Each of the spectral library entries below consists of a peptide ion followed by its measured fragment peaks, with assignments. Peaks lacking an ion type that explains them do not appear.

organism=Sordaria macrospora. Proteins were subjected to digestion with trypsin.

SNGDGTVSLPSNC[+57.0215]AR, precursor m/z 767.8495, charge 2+
175.118 <3%> "y(1)"
185.056 <2%> "b(2)-NH3"
202.082 <6%> "b(2)"
259.103 <3%> "b(3)"
356.120 <2%> "b(4)-H2O"
357.104 <2%> "b(4)-NH3"
374.132 <4%> "b(4)"
406.186 <2%> "y(3)"
514.185 <3%> "b(6)-H2O"
515.171 <3%> "b(6)-NH3"
607.255 <3%> "y(5)"
613.260 <3%> "b(7)-H2O"
687.286 <5%> "y(6)-NH3"
704.313 <100%> "y(6)"
817.398 <22%> "y(7)"
904.429 <84%> "y(8)"
1003.501 <34%> "y(9)"
1104.547 <8%> "y(10)"
1161.564 <13%> "y(11)"
1276.595 <4%> "y(12)"
1333.616 <4%> "y(13)"
ID confidence: 0.99

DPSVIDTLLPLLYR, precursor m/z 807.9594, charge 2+
175.119 <9%> "y(1)"
185.092 <14%> "a(2)"
195.076 <6%> "b(2)-H2O"
211.144 <3%> "int LP"
213.086 <12%> "b(2)"
215.137 <2%> "int TL"
266.149 <4%> "int PSV-H2O"
282.108 <81%> "b(3)-H2O"
284.159 <4%> "int PSV"
300.119 <26%> "b(3)"
371.191 <7%> "a(4)"
381.176 <45%> "b(4)-H2O"
397.242 <2%> "int PSVI"
399.185 <14%> "b(4)"
512.268 <13%> "b(5)"
627.303 <3%> "b(6)"
644.373 <4%> "y(5)-NH3"
661.404 <45%> "y(5)"
710.337 <3%> "b(7)-H2O"
774.488 <32%> "y(6)"
823.406 <4%> "b(8)-H2O"
887.570 <16%> "y(7)"
988.620 <38%> "y(8)"
1085.622 <5%> "y(9)-H2O"
1103.643 <85%> "y(9)"
1198.717 <5%> "y(10)-H2O"
1216.731 <100%> "y(10)"
1315.778 <14%> "y(11)"
1402.823 <4%> "y(12)"
ID confidence: 0.99

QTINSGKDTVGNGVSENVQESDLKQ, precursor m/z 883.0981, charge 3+
202.118 <6%> "a(2)"
212.103 <11%> "b(2)-H2O"
217.082 <8%> "int DT"
230.114 <21%> "b(2)"
242.186 <8%> "int LK"
275.170 <30%> "y(2)"
325.186 <7%> "b(3)-H2O"
331.124 <7%> "int SEN"
388.255 <18%> "y(3)"
402.197 <6%> "int GKDT"
430.192 <11%> "int VSEN"
503.283 <5%> "y(4)"
527.245 <8%> "b(5)-NH3"
590.314 <25%> "y(5)"
701.341 <7%> "y(6)-H2O"
719.355 <22%> "y(6)"
829.400 <10%> "y(7)-H2O"
830.393 <28%> "y(7)-NH3"
847.417 <26%> "y(7)"
928.439 <7%> "b(9)-NH3"
946.472 <15%> "y(8)"
1027.501 <12%> "b(10)-NH3"
1060.529 <31%> "y(9)"
1189.553 <21%> "y(10)"
1259.567 <17%> "y(11)-NH3"
1272.610 <6%> "b(13)"
1276.600 <100%> "y(11)"
1432.673 <8%> "y(13)"
ID confidence: 0.99